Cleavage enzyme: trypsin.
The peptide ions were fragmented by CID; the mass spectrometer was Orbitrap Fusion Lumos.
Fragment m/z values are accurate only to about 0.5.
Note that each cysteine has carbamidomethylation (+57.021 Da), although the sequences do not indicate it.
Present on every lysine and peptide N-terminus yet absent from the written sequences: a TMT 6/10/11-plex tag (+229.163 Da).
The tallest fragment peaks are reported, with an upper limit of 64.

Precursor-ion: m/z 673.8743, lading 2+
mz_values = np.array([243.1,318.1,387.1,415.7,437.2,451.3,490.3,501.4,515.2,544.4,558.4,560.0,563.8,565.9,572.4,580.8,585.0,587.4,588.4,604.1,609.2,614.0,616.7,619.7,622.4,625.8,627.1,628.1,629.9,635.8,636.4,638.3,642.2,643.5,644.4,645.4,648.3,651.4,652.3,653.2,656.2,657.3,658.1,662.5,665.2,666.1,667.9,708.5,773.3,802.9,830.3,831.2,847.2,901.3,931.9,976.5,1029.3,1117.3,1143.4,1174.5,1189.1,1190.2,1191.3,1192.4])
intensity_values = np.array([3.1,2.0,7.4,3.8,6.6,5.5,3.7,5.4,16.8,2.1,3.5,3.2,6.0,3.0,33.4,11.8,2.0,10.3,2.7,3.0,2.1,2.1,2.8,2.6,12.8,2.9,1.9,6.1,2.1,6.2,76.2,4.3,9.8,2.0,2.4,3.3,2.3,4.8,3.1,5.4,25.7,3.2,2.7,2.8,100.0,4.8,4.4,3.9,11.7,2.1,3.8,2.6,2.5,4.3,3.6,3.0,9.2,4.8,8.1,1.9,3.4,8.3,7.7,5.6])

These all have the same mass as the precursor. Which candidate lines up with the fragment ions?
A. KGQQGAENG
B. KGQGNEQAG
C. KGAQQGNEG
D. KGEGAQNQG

D. b and y ion matches: 4 for A, 4 for B, 4 for C and 13 for D.

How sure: 99%
Matched peaks:
318.1: y3 +NQG
587.4: b1 +K
644.4: b2 +G
773.3: b3 +E
830.3: b4 +G
901.3: b5 +A
1029.3: b6 +Q
515.2: b6++
1143.4: b7 +N
572.4: b7++
636.4: b8++ +Q
627.1: b2-NH3
588.4: b1 iso1
831.2: b4 iso1